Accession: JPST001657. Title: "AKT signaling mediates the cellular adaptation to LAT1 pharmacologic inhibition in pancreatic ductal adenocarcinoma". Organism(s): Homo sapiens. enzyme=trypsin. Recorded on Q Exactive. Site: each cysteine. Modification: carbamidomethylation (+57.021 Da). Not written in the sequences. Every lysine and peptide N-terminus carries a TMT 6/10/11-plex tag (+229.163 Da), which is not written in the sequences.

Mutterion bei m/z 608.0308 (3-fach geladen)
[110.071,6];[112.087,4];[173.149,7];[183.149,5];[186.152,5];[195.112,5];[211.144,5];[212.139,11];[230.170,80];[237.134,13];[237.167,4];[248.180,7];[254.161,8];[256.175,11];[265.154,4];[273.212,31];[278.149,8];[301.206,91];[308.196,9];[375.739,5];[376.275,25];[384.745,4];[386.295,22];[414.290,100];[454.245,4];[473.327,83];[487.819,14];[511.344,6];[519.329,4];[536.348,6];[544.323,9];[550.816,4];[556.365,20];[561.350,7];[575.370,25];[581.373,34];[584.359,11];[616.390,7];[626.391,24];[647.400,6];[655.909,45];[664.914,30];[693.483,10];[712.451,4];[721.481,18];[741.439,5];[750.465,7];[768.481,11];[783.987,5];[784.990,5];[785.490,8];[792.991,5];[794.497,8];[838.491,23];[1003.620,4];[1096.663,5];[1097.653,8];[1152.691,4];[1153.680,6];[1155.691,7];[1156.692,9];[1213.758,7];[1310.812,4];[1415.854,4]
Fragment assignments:
m/z 376.275: y1 +K
m/z 473.327: y2 +P
m/z 237.167: y2++
m/z 301.206: b1 +A
m/z 414.290: b2 +L
m/z 511.344: b3 +P
m/z 721.481: b5 +PL
m/z 487.819: b7++ +PR
m/z 536.348: b8++ +P
m/z 556.365: y3-H3PO4
m/z 750.465: y5-H3PO4
m/z 375.739: y5-H3PO4++
m/z 1003.620: y7-H3PO4
m/z 1213.758: y9-H3PO4
m/z 1310.812: y10-H3PO4
m/z 655.909: y10-H3PO4++
m/z 712.451: y11-H3PO4++
m/z 626.391: b10-H3PO4++
m/z 273.212: a1
m/z 386.295: a2
m/z 693.483: a5
m/z 575.370: parent-H3PO4+++
m/z 183.149: int LP-CO
m/z 195.112: int PP
m/z 211.144: int LP
m/z 254.161: int PR
m/z 308.196: int LPP
m/z 561.350: int PPLPR
m/z 112.087: imm. R-NH3
m/z 230.170: intact tag
Potential peptides:
1) ALPPLPRPPT[+79.9663]PK - very high
PTMs: phosphorylation on T10
Theoretical neutral mass: 1821.0683 Da
Mass error: +1.2 ppm
Intensity explained: 70%
Backbone bonds with an ion: 8 of 11
Observed mass: 1821.071 Da